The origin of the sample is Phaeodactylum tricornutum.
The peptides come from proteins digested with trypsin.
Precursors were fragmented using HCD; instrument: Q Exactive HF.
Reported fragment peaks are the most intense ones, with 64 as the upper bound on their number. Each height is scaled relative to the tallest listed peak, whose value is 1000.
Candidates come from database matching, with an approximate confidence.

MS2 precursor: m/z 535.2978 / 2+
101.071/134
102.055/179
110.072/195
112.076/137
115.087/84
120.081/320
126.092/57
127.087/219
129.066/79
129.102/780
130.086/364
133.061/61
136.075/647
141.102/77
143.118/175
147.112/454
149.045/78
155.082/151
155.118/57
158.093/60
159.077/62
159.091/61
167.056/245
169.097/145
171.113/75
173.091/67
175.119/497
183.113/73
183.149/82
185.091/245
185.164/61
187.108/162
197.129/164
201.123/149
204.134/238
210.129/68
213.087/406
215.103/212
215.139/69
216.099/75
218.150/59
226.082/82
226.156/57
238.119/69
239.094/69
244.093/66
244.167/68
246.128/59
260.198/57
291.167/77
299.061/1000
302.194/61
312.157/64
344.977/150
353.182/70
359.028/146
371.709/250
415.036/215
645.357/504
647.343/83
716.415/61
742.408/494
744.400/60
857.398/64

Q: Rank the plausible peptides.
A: VDLPPSAVGSK [almost certain, 98%]

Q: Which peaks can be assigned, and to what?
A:
mz,ion
129.102,y1-H2O
130.086,y1-NH3
147.112,y1
187.108,a2
215.103,b2
291.167,y3
353.182,int PPSA
371.709,y8²⁺
645.357,y7
742.408,y8

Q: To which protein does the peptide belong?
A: Uncharacterized protein (PTTT1_LOCUS47399, A0A8J9SF99), residues 289 to 299.